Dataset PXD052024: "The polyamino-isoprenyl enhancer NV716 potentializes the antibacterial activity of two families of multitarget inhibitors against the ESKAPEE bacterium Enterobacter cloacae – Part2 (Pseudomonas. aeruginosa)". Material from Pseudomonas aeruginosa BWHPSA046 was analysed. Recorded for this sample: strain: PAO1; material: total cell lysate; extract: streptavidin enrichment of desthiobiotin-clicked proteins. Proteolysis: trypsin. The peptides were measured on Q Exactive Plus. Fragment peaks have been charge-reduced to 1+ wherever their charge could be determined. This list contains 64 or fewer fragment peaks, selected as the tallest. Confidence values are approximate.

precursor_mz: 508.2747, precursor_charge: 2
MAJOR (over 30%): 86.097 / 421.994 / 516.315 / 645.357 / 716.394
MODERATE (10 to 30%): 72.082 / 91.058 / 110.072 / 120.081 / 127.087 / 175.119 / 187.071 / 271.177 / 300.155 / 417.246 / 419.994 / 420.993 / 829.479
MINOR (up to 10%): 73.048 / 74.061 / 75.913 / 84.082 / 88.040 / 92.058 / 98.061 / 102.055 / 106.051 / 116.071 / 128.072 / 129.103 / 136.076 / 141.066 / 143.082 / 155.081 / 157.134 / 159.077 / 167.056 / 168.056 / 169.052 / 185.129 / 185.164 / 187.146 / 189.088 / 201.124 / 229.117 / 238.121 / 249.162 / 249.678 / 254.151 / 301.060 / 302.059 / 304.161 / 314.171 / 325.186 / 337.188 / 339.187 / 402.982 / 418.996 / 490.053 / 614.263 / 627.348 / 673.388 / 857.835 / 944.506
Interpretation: ADLAEVLER
Match confidence: secure, 99%
Theoretical neutral mass: 1014.5346 Da; Error: +0.3 ppm; Backbone bonds with an ion: 8 of 8; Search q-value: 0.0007; Order not shown by the fragments: none
Explained peaks:
immonium V: 72.082
immonium L/I: 86.097
immonium D: 88.040
immonium E: 102.055
LA-CO internal: 157.134
a2: 159.077
y1: 175.119
LA internal: 185.129
b2: 187.071
DL-CO internal: 201.124
DL internal: 229.117
b3: 300.155
y2: 304.161
LAE internal: 314.171
y3: 417.246
y4: 516.315
y5-H2O: 627.348
y5: 645.357
y6: 716.394
y7: 829.479
y8: 944.506